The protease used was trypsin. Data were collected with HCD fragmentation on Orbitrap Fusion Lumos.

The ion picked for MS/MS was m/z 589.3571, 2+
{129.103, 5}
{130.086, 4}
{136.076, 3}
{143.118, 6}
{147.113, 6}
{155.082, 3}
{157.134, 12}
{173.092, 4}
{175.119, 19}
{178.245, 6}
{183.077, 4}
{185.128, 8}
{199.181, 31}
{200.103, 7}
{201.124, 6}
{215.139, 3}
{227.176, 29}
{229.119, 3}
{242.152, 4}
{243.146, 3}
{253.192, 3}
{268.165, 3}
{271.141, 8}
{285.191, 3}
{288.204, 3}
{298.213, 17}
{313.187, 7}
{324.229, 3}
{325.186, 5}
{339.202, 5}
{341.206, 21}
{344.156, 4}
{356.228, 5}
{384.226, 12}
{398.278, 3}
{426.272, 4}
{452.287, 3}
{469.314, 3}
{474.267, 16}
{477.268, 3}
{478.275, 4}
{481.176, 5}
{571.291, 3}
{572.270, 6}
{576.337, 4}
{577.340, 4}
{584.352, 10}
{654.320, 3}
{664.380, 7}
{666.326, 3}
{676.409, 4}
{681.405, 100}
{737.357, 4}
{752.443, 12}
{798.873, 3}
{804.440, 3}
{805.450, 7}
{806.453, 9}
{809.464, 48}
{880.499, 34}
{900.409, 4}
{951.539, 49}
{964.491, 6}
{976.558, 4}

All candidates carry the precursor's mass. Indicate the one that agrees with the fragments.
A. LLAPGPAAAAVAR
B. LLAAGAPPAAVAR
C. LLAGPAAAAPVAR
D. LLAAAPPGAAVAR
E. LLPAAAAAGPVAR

B
The b and y ions that match come to 6 for A, 11 for B, 7 for C, 6 for D and 4 for E.

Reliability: 0.99
Annotation:
int(LA-CO): 157.134
y1: 175.119
int(LA): 185.128
a2: 199.181
int(AAG): 200.103
b2: 227.176
int(AAV): 242.152
int(AAGA): 271.141
b3: 298.213
int(LAAG): 313.187
int(PAAV): 339.202
y7++: 341.206
a5: 398.278
b5: 426.272
y6: 584.352
y7-NH3: 664.380
y7: 681.405
y8: 752.443
y9: 809.464
y10: 880.499
y11: 951.539